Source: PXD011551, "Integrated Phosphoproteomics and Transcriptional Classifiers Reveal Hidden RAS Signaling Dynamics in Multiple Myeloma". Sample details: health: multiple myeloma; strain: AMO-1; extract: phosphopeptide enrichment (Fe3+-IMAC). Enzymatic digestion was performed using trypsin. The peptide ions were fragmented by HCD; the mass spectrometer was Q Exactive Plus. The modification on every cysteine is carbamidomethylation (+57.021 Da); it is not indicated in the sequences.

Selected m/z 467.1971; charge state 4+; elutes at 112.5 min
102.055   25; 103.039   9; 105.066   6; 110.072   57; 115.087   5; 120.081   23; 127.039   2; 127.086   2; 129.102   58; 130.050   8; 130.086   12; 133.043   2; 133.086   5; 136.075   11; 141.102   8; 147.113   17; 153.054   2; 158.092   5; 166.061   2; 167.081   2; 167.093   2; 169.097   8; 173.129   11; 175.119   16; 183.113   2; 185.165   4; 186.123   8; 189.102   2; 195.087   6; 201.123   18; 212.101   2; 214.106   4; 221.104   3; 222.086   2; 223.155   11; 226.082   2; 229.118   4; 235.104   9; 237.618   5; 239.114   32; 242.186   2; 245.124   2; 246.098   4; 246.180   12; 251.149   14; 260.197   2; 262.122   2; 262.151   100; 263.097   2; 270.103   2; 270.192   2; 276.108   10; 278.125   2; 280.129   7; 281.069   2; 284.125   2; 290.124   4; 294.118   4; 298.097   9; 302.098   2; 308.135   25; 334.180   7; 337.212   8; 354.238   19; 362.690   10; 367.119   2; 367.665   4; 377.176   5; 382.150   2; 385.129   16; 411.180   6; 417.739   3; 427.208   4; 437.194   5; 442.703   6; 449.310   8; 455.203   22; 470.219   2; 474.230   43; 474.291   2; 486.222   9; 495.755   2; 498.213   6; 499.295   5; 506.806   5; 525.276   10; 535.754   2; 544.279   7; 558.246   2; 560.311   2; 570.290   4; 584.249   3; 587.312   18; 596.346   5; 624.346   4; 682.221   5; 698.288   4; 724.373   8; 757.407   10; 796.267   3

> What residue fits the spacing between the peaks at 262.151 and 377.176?
Measured gap 115.025 versus residue mass 115.027: a match to aspartate (D).

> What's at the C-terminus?
Residue: arginine (R).

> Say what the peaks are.
175.119  y1
262.151  y2
377.176  y3
474.230  y4
237.618  y4++
587.312  y5
724.373  y6
362.690  y6++
442.703  y7++
486.222  y8++
535.754  y9++
239.114  b2
682.221  b5
796.267  b6
158.092  y1-NH3
245.124  y2-NH3
570.290  y5-NH3
221.104  b2-H2O
308.135  b3-H3PO4
455.203  b4-H3PO4
584.249  b5-H3PO4
698.288  b6-H3PO4
223.155  HL-CO internal
251.149  HL internal
270.103  CH-CO internal
298.097  CH internal
367.119  SCH-H2O internal
385.129  SCH internal
411.180  CHL internal
498.213  SCHL internal
102.055  E immonium
110.072  H immonium
120.081  F immonium
133.043  C(cam) immonium

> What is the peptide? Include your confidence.
THS[+79.9663]FENVSCHLPDSR (firm, 98%)

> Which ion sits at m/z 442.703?
The peak at m/z 442.703 comes from y7++, that is, the last 7 residues (CHLPDSR), charge 2+.

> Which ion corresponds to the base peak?
The identity of the m/z 262.151 peak is y2: the last 2 residues (SR), charge 1+.

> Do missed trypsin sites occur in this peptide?
There are none.